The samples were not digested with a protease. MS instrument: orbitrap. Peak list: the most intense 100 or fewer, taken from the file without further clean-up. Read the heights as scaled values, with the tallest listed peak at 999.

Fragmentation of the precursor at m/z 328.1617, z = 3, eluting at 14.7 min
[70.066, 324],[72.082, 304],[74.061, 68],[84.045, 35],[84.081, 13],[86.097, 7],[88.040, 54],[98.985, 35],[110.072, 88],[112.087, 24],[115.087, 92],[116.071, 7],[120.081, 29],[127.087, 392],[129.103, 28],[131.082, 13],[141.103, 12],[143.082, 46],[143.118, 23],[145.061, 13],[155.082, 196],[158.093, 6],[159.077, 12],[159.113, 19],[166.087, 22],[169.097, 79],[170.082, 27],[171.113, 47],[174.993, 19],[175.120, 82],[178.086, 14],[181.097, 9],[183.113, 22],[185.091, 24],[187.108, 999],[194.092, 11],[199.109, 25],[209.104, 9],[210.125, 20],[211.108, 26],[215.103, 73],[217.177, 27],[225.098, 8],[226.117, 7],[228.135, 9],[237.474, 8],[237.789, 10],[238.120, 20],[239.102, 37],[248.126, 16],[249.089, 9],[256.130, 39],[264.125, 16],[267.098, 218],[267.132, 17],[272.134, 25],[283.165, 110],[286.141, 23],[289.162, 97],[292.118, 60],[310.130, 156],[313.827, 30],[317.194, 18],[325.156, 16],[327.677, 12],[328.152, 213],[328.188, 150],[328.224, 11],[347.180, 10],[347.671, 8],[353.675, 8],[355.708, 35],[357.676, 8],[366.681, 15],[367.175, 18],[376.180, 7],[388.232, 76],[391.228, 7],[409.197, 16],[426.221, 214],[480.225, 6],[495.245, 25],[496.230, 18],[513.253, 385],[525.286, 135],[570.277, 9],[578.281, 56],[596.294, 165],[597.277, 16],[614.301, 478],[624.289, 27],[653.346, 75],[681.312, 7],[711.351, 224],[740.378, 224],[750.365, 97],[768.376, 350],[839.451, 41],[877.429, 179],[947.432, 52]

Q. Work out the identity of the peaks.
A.
  175.120 y1
  289.162 y2
  426.221 y3
  513.253 y4
  614.301 y5
  711.351 y6
  237.789 y6^3+
  768.376 y7
  215.103 b2
  158.093 y1-NH3
  272.134 y2-NH3
  409.197 y3-NH3
  495.245 y4-H2O
  496.230 y4-NH3
  248.126 y4-H2O^2+
  596.294 y5-H2O
  597.277 y5-NH3
  347.671 y6-NH3^2+
  750.365 y7-H2O
  376.180 y7-NH3^2+
  88.040 a1
  187.108 a2
  127.087 int GP-CO
  155.082 int GP
  171.113 int PT-CO
  181.097 int PT-H2O
  199.109 int PT
  225.098 int SH
  238.120 int GPT-H2O
  256.130 int GPT
  286.141 int PTS
  70.066 immonium P
  72.082 immonium V
  74.061 immonium T
  110.072 immonium H
  112.087 immonium R-NH3

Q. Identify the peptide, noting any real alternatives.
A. DVGPTSHNR (firm, 99%)